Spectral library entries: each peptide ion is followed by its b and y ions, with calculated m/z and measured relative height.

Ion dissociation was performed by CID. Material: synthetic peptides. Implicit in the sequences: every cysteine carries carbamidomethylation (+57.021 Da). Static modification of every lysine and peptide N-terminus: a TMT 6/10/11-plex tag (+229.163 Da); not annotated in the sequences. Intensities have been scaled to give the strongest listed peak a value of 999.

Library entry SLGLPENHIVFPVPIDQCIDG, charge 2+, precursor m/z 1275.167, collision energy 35
<peaks>
'430.286': 30 (b2)
'487.308': 90 (b3)
'592.240': 40 (y5)
'600.392': 230 (b4)
'645.374': 60 (b10(2+))
'707.266': 20 (y6)
'718.909': 40 (b11(2+))
'816.969': 70 (b13(2+))
'820.351': 10 (y7)
'826.487': 140 (b6)
'917.403': 809 (y8)
'922.038': 100 (b15(2+))
'940.530': 110 (b7)
'979.551': 290 (b16(2+))
'1016.472': 30 (y9)
'1043.580': 110 (b17(2+))
'1060.528': 30 (y19(2+))
'1077.589': 370 (b8)
'1113.525': 559 (y10)
'1123.596': 130 (b18(2+))
'1180.138': 180 (b19(2+))
'1190.673': 609 (b9)
'1237.651': 999 (b20(2+))
'1260.593': 609 (y11)
'1289.741': 749 (b10)
'1359.661': 150 (y12)
'1436.810': 889 (b11)
'1472.745': 40 (y13)
'1533.863': 30 (b12)
'1609.804': 40 (y14)
'1632.931': 809 (b13)
'1723.847': 50 (y15)
'1843.068': 60 (b15)
'1949.943': 130 (y17)
'1958.095': 110 (b16)
</peaks>

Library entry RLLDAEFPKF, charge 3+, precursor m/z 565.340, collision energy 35
<peaks>
'166.086': 10 (y1)
'193.639': 20 (b1(2+))
'250.181': 20 (b2(2+))
'306.723': 40 (b3(2+))
'310.702': 190 (y3(2+))
'364.237': 999 (b4(2+))
'384.236': 70 (y4(2+))
'386.271': 120 (b1)
'399.755': 90 (b5(2+))
'464.277': 859 (b6(2+))
'484.276': 50 (y6(2+))
'499.355': 20 (b2)
'523.344': 559 (y2)
'537.811': 839 (b7(2+))
'541.790': 40 (y7(2+))
'586.337': 100 (b8(2+))
'612.439': 40 (b3)
'620.397': 859 (y3)
'727.466': 60 (b4)
'764.966': 100 (b9(2+))
'767.465': 250 (y4)
'798.503': 20 (b5)
'896.508': 40 (y5)
'927.546': 180 (b6)
'967.545': 350 (y6)
'1074.615': 100 (b7)
</peaks>

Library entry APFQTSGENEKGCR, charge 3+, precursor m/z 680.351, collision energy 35
<peaks>
'301.207': 260 (b1)
'375.218': 200 (y4(2+))
'392.171': 30 (y3)
'398.260': 20 (b2)
'439.739': 30 (y5(2+))
'496.761': 310 (y6(2+))
'545.328': 100 (b3)
'561.282': 20 (y7(2+))
'589.793': 60 (y8(2+))
'633.309': 80 (y9(2+))
'673.387': 220 (b4)
'747.862': 60 (y11(2+))
'749.429': 60 (y4)
'774.435': 50 (b5)
'821.396': 80 (y12(2+))
'824.441': 120 (b11(2+))
'852.951': 70 (b12(2+))
'861.467': 200 (b6)
'869.923': 999 (y13(2+))
'878.472': 20 (y5)
'918.488': 50 (b7)
'932.967': 270 (b13(2+))
'992.514': 40 (y6)
'1047.531': 90 (b8)
'1161.574': 20 (b9)
'1178.578': 20 (y8)
'1265.611': 30 (y9)
'1290.616': 50 (b10)
'1366.658': 30 (y10)
</peaks>

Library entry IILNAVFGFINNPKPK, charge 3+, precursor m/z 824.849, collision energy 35
<peaks>
'343.254': 260 (b1)
'376.276': 90 (y1)
'415.797': 30 (y3(2+))
'456.338': 310 (b2)
'464.323': 889 (y4(2+))
'473.328': 789 (y2)
'521.345': 220 (y5(2+))
'569.422': 300 (b3)
'578.366': 340 (y6(2+))
'634.908': 210 (y7(2+))
'683.465': 310 (b4)
'708.442': 150 (y8(2+))
'736.953': 340 (y9(2+))
'754.502': 490 (b5)
'810.487': 519 (y10(2+))
'853.571': 549 (b6)
'860.022': 240 (y11(2+))
'895.540': 220 (y12(2+))
'927.639': 719 (y4)
'952.562': 410 (y13(2+))
'1000.639': 999 (b7)
'1009.104': 430 (y14(2+))
'1041.682': 190 (y5)
'1057.661': 350 (b8)
'1065.646': 509 (y15(2+))
'1155.725': 300 (y6)
'1204.729': 210 (b9)
'1317.813': 80 (b10)
'1415.877': 40 (y8)
'1431.856': 70 (b11)
'1472.899': 50 (y9)
'1545.899': 100 (b12)
'1619.967': 30 (y10)
</peaks>

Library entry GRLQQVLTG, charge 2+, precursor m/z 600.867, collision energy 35
<peaks>
'177.087': 10 (y2)
'290.171': 10 (y3)
'342.721': 40 (b4(2+))
'406.751': 250 (b5(2+))
'456.285': 609 (b6(2+))
'512.827': 999 (b7(2+))
'556.377': 30 (b3)
'563.351': 500 (b8(2+))
'684.435': 40 (b4)
'812.494': 60 (b5)
'911.562': 110 (b6)
'1024.646': 80 (b7)
</peaks>

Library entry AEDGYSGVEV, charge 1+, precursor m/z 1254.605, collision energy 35
<peaks>
'430.250': 90 (b2)
'545.277': 869 (b3)
'602.298': 110 (b4)
'765.362': 340 (b5)
'852.394': 280 (b6)
'909.415': 430 (b7)
'954.405': 10 (y9)
'1008.484': 959 (b8)
'1137.526': 999 (b9)
</peaks>

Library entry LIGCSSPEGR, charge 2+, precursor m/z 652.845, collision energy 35
<peaks>
'232.140': 569 (y2)
'316.654': 50 (y6(2+))
'343.254': 769 (b1)
'361.183': 20 (y3)
'456.338': 460 (b2)
'458.236': 180 (y4)
'513.360': 150 (b3)
'545.268': 100 (y5)
'632.300': 220 (y6)
'673.390': 160 (b4)
'760.422': 210 (b5)
'792.331': 110 (y7)
'847.455': 679 (b6)
'849.352': 999 (y8)
'944.507': 30 (b7)
'962.436': 879 (y9)
'1073.550': 799 (b8)
'1130.571': 140 (b9)
</peaks>

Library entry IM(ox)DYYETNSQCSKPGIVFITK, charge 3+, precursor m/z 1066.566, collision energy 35
<peaks>
'376.276': 200 (y1)
'477.323': 200 (y2)
'590.407': 100 (y3)
'605.317': 300 (b3)
'730.984': 200 (y9(2+))
'737.476': 300 (y4)
'774.500': 100 (y10(2+))
'836.544': 200 (y5)
'854.515': 200 (y11(2+))
'962.061': 100 (y13(2+))
'1006.650': 200 (y7)
'1019.082': 100 (y14(2+))
'1047.997': 999 (b13(2+))
'1103.703': 899 (y8)
'1134.127': 100 (y16(2+))
'1181.577': 200 (b16(2+))
'1231.111': 200 (b17(2+))
'1297.190': 999 (y18(2+))
'1304.645': 200 (b18(2+))
'1354.704': 100 (y19(2+))
'1361.187': 200 (b19(2+))
'1428.222': 200 (y20(2+))
'1490.667': 300 (b10)
</peaks>

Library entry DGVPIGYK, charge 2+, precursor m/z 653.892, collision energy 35
<peaks>
'345.197': 100 (b1)
'376.276': 70 (y1)
'402.219': 170 (b2)
'501.287': 639 (b3)
'539.339': 30 (y2)
'596.361': 150 (y3)
'598.340': 20 (b4)
'709.445': 20 (y4)
'711.424': 80 (b5)
'768.445': 30 (b6)
'806.497': 999 (y5)
'905.566': 20 (y6)
'931.509': 30 (b7)
'962.587': 140 (y7)
</peaks>

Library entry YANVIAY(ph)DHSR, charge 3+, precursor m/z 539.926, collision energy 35
<peaks>
'175.119': 40 (y1)
'200.109': 20 (y3(2+))
'262.151': 40 (y2)
'379.137': 80 (y5(2+))
'393.234': 120 (b1)
'399.210': 70 (y3)
'414.655': 380 (y6(2+))
'464.271': 30 (b2)
'471.197': 330 (y7(2+))
'514.237': 190 (y4)
'577.753': 30 (y9(2+))
'578.314': 370 (b3)
'613.272': 20 (y10(2+))
'677.382': 999 (b4)
'678.813': 400 (b9(2+))
'722.329': 30 (b10(2+))
'757.266': 340 (y5)
'790.466': 180 (b5)
'828.304': 879 (y6)
'861.503': 40 (b6)
'941.388': 110 (y7)
'1219.560': 10 (b8)
</peaks>